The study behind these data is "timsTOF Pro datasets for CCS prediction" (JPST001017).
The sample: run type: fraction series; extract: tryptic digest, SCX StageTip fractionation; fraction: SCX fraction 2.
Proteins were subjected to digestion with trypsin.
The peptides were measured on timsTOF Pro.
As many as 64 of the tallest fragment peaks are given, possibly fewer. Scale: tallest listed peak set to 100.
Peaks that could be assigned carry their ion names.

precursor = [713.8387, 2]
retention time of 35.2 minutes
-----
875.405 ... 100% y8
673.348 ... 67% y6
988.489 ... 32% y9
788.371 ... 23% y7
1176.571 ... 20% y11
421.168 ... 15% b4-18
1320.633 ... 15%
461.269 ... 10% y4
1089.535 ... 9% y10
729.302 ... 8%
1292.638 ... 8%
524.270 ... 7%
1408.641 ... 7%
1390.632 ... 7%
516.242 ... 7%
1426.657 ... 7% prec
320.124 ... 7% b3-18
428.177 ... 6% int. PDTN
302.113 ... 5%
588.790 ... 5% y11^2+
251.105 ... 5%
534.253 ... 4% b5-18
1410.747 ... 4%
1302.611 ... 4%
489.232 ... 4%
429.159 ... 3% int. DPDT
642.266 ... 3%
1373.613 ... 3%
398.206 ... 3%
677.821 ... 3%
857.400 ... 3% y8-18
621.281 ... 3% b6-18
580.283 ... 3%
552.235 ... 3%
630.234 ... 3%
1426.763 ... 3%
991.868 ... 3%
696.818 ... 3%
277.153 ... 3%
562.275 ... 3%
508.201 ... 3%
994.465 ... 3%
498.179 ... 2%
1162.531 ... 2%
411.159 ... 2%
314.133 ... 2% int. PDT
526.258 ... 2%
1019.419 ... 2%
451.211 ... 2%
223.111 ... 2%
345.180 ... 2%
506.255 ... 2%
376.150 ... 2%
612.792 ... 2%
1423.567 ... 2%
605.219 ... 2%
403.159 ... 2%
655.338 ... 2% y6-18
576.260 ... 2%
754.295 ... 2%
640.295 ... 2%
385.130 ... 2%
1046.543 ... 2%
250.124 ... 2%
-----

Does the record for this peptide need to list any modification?
No modifications to list.

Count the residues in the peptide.
A total of 13 residues.

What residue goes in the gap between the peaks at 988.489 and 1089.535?
Gap 101.046: threonine (T), residue mass 101.048.

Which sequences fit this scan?
YSSTISDPDTNVK, probability 99%